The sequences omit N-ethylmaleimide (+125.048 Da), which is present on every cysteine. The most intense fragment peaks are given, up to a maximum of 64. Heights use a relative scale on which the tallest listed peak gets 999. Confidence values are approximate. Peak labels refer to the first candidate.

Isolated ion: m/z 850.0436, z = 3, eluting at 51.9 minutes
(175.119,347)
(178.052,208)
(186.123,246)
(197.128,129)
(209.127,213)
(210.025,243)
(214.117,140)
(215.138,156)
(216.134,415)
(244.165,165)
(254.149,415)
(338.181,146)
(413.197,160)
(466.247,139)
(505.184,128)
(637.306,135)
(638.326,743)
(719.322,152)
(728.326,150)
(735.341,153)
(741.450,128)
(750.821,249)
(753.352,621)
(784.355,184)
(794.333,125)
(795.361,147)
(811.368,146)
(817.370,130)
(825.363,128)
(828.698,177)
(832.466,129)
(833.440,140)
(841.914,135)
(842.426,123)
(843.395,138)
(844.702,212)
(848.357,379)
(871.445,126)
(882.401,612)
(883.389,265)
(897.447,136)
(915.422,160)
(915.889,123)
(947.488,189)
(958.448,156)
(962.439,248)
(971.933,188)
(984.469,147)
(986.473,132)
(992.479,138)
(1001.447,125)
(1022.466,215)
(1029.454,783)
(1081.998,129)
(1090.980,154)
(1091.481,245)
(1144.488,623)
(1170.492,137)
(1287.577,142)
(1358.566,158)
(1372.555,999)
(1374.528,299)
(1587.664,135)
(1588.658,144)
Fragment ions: y(10) (1372.56) | y(8) (1029.45) | y(5) (638.33) | y(9) (1144.49) | y(6) (753.35) | y(7) (882.40) | int(SK) (216.13) | b(7) (848.36) | y(1) (175.12) | y(11) 2+ (750.82) | y(17) 2+ isotope (1091.48) | y(16) 2+ (1022.47) | y(15) 2+ (971.93) | b(7)-CH4SO (784.36) | y(14) 2+ (915.42) | int(TL) (215.14) | y(17) 2+ (1090.98) | y(6)-H2O (735.34) | b(6) (719.32) | b(9)-CH4SO (984.47) | y(2) (338.18) | y(12) isotope (1588.66) | y(3) (466.25) | b(8)-CH4SO (897.45) | y(12) (1587.66) | y(17)-H2O 2+ (1082.00) | int(TL-H2O) (197.13) | b(4) (505.18) | b(13)-NH3 2+ (825.36) | y(12) 2+ (794.33)
Interpretation: YGM[Oxidation]HTLEISKCDFEDTAQYR
ID confidence: 0.99
Runners-up: n/a
Modifications: oxidation on M3
Molecular formula: C110H162N28O38S2
Calculated monoisotopic mass: 2547.1046 Da
Share of listed intensity explained: 60%
Bonds covered: 16 of 19
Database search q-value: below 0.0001
From protein: Myomesin-1 (Myom1, A0A8I6GBP8)
Location: 336-355
Stretches of unproven order: Y1-M3, T16-A17

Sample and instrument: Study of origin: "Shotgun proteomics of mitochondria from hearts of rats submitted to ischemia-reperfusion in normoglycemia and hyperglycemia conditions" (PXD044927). The sample was prepared from Rattus norvegicus. Sample conditions: material: cardiac mitochondria; treatment: ex vivo ischemia-reperfusion; medium: hyperglycemic Krebs-Henseleit buffer. Proteins were digested with trypsin. The instrument used was Q Exactive HF.